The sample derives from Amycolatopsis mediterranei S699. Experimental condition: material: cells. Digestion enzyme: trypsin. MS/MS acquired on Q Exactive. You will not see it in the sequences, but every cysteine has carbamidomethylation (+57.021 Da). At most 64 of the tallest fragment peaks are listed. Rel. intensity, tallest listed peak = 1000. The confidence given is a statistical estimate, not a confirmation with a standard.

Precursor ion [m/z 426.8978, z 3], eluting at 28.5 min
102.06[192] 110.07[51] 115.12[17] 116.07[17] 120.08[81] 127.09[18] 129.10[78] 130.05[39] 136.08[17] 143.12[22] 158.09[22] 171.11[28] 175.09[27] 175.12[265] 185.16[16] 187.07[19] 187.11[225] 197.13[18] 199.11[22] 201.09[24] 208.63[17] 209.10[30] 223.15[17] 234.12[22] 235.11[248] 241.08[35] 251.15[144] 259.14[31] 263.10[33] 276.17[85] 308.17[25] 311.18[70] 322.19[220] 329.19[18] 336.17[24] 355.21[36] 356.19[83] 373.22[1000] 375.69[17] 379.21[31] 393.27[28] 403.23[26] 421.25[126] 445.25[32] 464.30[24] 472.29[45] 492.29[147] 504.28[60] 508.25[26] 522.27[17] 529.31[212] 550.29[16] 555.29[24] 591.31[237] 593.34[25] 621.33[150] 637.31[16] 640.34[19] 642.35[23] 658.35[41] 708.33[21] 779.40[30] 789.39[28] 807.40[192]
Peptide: LHAVAEEGVPTR (confidence 99%)
Modifications: none
Molecular formula: C55H91N17O18
Precursor mass error: -1.0 ppm
Bond coverage: 10 of 11
Order not shown by the fragments: L1-H2
Ions assigned: y3 (373.22), y1 (175.12), y3^2 (187.11), b3 (322.19), y5 (529.31), imm. E (102.06), b8 (807.40), b6 (621.33), b5 (492.29), b2 (251.15), b4 (421.25), y2 (276.17), y3-17 (356.19), imm. H (110.07), y4 (472.29), y6 (658.35), y3-18 (355.21), y2-17 (259.14), int. HAVA (379.21), int. HA (209.10), a8 (779.40), b8-18 (789.39), int. AV (171.11), int. HAV (308.17), a6 (593.34), a5 (464.30), int. AE (201.09), y1-17 (158.09), int. AV-28 (143.12), int. PT (199.11), y6-18 (640.34), int. EG (187.07), int. VP (197.13), a2 (223.15), b7^2 (375.69)